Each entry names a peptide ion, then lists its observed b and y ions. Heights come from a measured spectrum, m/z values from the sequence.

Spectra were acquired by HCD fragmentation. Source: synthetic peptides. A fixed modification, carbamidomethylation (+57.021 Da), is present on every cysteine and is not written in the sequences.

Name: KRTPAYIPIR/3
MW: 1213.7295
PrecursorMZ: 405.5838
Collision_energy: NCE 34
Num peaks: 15
175.119 22 y1
193.132 12 y3²⁺
193.629 2 b3²⁺
242.156 1 b4²⁺
277.674 4 b5²⁺
285.203 1 b2
288.203 7 y2
359.206 8 b6²⁺
385.256 100 y3
498.340 11 y4
554.341 11 b5
661.403 7 y5
717.404 24 b6
732.440 1 y6
830.488 1 b7

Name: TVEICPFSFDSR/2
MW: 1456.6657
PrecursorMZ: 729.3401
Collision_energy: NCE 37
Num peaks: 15
175.119 15 y1
201.123 84 b2
262.151 97 y2
330.166 63 b3
377.178 8 y3
428.203 5 y7²⁺
443.250 5 b4
508.219 3 y8²⁺
524.246 6 y4
611.278 19 y5
758.347 15 y6
855.400 100 y7
1015.430 49 y8
1128.514 22 y9
1257.557 22 y10

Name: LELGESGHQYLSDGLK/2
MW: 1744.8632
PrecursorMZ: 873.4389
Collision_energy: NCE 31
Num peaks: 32
147.113 31 y1
243.134 81 b2
260.197 7 y2
317.218 45 y3
356.218 5 b3
413.239 2 b4
432.245 12 y4
519.277 33 y5
530.775 12 y9²⁺
602.801 17 y11²⁺
632.361 19 y6
667.323 10 y12²⁺
686.336 7 b7
695.833 40 y13²⁺
752.376 100 y14²⁺
795.425 33 y7
816.897 12 y15²⁺
823.394 14 b8
923.483 26 y8
951.453 19 b9
1060.542 21 y9
1114.516 17 b10
1117.564 29 y10
1204.596 36 y11
1227.600 12 b11
1314.632 2 b12
1333.638 7 y12
1390.660 31 y13
1429.659 12 b13
1486.681 10 b14
1503.744 14 y14
1599.765 7 b15